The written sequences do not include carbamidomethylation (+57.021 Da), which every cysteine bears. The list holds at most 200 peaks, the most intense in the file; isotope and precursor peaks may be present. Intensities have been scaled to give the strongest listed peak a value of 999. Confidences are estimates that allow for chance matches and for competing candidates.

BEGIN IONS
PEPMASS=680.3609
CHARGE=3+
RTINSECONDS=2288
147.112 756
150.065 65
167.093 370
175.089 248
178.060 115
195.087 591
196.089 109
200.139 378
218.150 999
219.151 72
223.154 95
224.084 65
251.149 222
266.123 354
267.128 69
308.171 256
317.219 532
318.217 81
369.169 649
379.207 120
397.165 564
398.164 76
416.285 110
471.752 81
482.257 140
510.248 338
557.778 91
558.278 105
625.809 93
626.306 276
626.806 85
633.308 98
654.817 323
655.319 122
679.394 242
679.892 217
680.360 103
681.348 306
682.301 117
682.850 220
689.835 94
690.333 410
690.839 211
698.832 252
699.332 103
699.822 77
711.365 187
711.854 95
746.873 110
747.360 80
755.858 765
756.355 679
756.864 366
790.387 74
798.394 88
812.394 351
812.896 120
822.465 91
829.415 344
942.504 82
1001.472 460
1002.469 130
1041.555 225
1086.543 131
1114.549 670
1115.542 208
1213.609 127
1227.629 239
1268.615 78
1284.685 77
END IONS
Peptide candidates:
#1 MAGHLGDERVTTQNLVVAK, probability 99%
Chemical formula: C86H147N27O28S | Theoretical neutral mass: 2038.0630 Da | Error: -1.0 ppm | Backbone bonds with an ion: 10 of 18 | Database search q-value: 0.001 | From protein: Large ribosomal subunit protein uL3 (rplC, N0B3W3) | Position in protein: 162-180 | Measured neutral mass: 2038.061 Da | Residues the ladder does not order: M1-H4, G6-D7, E8-T12
Labelled peaks: 147.112 is y1, 167.093 is int. GH-CO, 175.089 is a2, 195.087 is int. GH, 196.089 is int. GH+i, 200.139 is y2-H2O, 218.150 is y2, 219.151 is y2+i, 223.154 is int. HL-CO, 251.149 is int. HL, 266.123 is int. AGH, 267.128 is int. AGH+i, 308.171 is int. GHL, 317.219 is y3, 369.169 is a4, 379.207 is int. AGHL, 397.165 is b4, 416.285 is y4, 482.257 is a5, 510.248 is b5, 680.360 is precursor^3, 682.301 is b7, 689.835 is b13-H2O^2, 698.832 is b13^2, 699.332 is b13^2+i, 755.858 is b14^2, 756.355 is b14^2+i, 812.394 is b15^2, 812.896 is b15^2+i, 1268.615 is b12

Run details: Species sampled: Hyphomicrobium sp. MC8b. Conditions of this sample: strain: MC8b; material: cells; medium: mineral minimal medium; time: exponential phase; genome: PRJEB40967. The sample was digested using trypsin. The mass spectrometer was Q Exactive HF.